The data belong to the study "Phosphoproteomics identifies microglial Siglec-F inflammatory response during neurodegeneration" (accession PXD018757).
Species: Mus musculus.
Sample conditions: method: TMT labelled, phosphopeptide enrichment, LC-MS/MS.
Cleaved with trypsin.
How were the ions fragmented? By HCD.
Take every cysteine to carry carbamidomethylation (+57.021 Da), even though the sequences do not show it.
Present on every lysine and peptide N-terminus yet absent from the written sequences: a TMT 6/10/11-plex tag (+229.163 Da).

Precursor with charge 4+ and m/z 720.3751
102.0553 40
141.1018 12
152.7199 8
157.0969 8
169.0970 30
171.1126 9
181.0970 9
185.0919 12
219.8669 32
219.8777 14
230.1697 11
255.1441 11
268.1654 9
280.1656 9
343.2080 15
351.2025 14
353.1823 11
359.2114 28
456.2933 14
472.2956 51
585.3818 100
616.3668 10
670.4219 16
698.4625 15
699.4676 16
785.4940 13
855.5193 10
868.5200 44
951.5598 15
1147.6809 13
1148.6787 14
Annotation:
102.0553: immonium E
141.1018: internal PA-CO
169.0970: internal PA
171.1126: internal AV
230.1697: cleaved tag
255.1441: y2-NH3
268.1654: internal PAV
343.2080: y3
359.2114: b1
456.2933: y4
472.2956: b2
585.3818: b3
670.4219: y6
698.4625: b4
785.4940: b5
868.5200: y8
951.5598: y9-H3PO4
1147.6809: y11-H3PO4
1148.6787: y11-H3PO4 13C
Sequence: ELILSSEPS[Phospho]PAVTPVT[Phospho]PTTLIAPR
Confidence in the match: possible
Other candidates: ELILSS[Phospho]EPSPAVTPVT[Phospho]PTTLIAPR, unlikely; ELILSSEPSPAVT[Phospho]PVT[Phospho]PTTLIAPR, unlikely
Source protein: Sorting nexin-2 (Snx2, Q9CWK8)